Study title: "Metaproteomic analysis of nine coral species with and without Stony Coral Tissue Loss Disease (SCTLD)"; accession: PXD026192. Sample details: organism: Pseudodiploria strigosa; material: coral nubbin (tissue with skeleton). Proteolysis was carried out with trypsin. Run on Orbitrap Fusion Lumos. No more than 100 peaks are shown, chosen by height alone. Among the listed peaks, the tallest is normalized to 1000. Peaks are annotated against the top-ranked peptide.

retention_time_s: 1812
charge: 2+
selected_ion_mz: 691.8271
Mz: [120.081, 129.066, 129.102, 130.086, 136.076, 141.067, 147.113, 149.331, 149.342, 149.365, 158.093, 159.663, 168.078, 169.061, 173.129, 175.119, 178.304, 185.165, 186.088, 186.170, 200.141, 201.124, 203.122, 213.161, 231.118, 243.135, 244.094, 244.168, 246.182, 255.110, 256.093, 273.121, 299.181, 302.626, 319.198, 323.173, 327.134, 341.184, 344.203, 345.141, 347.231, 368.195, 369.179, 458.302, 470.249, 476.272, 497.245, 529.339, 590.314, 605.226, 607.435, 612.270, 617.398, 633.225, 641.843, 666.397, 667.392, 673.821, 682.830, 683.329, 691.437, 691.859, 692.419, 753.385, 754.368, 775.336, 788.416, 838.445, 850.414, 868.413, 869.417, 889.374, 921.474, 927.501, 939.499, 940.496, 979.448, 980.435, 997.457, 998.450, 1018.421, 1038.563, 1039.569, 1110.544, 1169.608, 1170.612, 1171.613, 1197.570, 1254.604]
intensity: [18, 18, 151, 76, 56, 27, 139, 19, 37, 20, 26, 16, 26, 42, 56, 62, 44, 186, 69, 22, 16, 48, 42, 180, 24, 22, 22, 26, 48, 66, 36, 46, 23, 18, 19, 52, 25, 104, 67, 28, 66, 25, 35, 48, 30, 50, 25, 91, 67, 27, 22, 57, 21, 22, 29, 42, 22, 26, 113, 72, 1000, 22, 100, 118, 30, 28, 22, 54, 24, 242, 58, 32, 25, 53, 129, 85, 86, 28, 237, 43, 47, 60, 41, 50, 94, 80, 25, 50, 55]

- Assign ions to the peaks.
  129.102 -> y1-H2O; 130.086 -> y1-NH3; 136.076 -> Y immonium; 147.113 -> y1; 158.093 -> a2; 168.078 -> b2-H2O; 169.061 -> b2-NH3; 173.129 -> int(SL-CO); 186.088 -> b2; 201.124 -> int(SL); 243.135 -> int(LE); 244.094 -> int(NE); 246.182 -> y2; 255.110 -> b3-H2O; 256.093 -> b3-NH3; 273.121 -> b3; 327.134 -> int(NET-H2O); 345.141 -> int(NET); 347.231 -> y3; 368.195 -> b4-H2O; 369.179 -> b4-NH3; 476.272 -> y4; 497.245 -> b5-H2O; 590.314 -> y5; 612.270 -> b6-H2O; 682.830 -> parent-H2O^2; 683.329 -> parent-H2O^2 iso1; 753.385 -> y6; 775.336 -> b7-H2O; 850.414 -> y7-H2O; 868.413 -> y7; 869.417 -> y7 iso1; 889.374 -> b8-H2O; 979.448 -> y8-H2O; 980.435 -> y8-NH3; 997.457 -> y8; 1018.421 -> b9-H2O; 1110.544 -> y9; 1197.570 -> y10; 1254.604 -> y11

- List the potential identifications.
  * QGSLEDYNETVK [firm]